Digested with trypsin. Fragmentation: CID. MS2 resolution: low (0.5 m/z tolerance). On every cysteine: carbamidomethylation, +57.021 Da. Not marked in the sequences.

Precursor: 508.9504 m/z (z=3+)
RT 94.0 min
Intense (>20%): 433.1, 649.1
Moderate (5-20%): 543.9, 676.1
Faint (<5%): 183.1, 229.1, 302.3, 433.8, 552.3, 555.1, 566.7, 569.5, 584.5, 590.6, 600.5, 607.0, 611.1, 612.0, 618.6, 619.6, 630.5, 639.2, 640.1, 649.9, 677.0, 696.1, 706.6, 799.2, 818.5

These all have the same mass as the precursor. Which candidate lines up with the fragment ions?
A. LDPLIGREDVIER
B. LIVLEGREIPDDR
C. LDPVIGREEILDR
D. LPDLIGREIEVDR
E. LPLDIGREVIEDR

Answer: A (LDPLIGREDVIER).

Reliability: 99%
Labelled peaks: 543.9 is y(9)(2+), 600.5 is y(10)(2+) +L, 649.1 is y(11)(2+) +P, 433.1 is y(11)(3+), 706.6 is y(12)(2+) +D, 676.1 is b(12)(2+)